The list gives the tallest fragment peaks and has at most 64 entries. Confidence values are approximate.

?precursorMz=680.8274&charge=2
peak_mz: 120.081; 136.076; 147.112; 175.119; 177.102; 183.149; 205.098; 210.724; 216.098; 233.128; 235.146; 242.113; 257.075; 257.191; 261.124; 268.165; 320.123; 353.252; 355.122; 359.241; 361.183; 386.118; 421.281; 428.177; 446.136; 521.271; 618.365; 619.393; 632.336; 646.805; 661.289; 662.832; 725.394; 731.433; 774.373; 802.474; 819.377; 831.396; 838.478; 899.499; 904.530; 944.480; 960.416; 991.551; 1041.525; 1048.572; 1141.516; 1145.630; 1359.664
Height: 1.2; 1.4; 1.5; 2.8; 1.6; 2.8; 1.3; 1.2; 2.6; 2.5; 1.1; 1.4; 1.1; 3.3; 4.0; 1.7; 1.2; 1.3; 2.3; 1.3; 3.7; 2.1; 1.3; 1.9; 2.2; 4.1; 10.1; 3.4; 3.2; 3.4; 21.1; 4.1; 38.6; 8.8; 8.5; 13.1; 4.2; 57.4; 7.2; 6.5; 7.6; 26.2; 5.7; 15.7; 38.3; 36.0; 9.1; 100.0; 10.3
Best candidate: GFDPLGLGQDEGR (confidence 0.99)
Modified residues: none
Elemental formula: C58H89N17O21
Theoretical neutral mass: 1359.6419 Da
Precursor error: -1.2 ppm
Matched intensity: 34%
Backbone bonds with an ion: 8 of 12
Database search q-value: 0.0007
Order taken from the database: G1-F2, G8-D10, E11-G12
Peaks accounted for: F immonium (120.081), y1 (175.119), a2 (177.102), b2 (205.098), internal-PLG (268.165), b3 (320.123), y3 (361.183), y10^2+ (521.271), y6 (661.289), y7 (774.373), y8 (831.396), y9 (944.480), y10 (1041.525)

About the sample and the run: Origin (species): Chlamydomonas reinhardtii. Sample conditions: material: cells, membrane-enriched pellet; treatment: control (UV-B blocked); time: 16 h; medium: High Salt Medium. Proteins were cut into peptides with trypsin. What were the spectra measured on? Q Exactive HF.